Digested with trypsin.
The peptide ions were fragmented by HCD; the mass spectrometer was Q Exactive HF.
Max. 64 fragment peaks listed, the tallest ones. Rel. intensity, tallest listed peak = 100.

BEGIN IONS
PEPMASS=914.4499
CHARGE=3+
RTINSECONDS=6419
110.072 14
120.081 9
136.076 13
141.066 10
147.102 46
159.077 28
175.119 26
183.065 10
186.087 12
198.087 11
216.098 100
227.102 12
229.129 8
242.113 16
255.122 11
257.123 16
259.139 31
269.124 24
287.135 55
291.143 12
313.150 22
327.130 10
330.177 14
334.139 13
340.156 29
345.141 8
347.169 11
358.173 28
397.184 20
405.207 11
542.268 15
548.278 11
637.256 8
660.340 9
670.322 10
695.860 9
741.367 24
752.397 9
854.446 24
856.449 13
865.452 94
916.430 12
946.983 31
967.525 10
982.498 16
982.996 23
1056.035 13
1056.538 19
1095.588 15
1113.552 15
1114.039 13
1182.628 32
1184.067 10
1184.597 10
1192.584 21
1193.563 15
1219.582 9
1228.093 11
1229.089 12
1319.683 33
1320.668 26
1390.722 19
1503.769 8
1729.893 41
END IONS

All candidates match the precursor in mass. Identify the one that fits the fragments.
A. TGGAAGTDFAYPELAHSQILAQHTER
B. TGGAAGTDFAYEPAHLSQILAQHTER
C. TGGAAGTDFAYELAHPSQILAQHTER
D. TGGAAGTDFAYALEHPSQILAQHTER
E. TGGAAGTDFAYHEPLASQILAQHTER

A
The counts of b and y ions that match are 27 for A, 24 for B, 23 for C, 23 for D and 23 for E.

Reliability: 99%
Fragment assignments: Imm-H 110.072; Imm-F 120.081; Imm-Y 136.076; b2-H2O 141.066; b2 159.077; y1 175.119; int(GGA) 186.087; b3-H2O 198.087; b3 216.098; int(PE) 227.102; int(GGAA) 257.123; a4 259.139; b4-H2O 269.124; b4 287.135; a5 330.177; int(DFA) 334.139; b5-H2O 340.156; int(AGTD) 345.141; b5 358.173; b6-H2O 397.184; y3 405.207; y4 542.268; int(PELAH) 548.278; y11^2+ 660.340; y5 670.322; y12^2+ 695.860; y6 741.367; y13^2+ 752.397; y7 854.446; y15-H2O^2+ 856.449; y15^2+ 865.452; y16^2+ 946.983; y8 967.525; y17^2+ 982.498; y17^2+ 13C 982.996; y18^2+ 1056.035; y18^2+ 13C 1056.538; y9 1095.588; y19^2+ 1113.552; y10 1182.628; y21-NH3^2+ 1184.067; y21^2+ 1192.584; b24^2+ 1219.582; y22^2+ 1228.093; y11 1319.683; y12 1390.722; y15 1729.893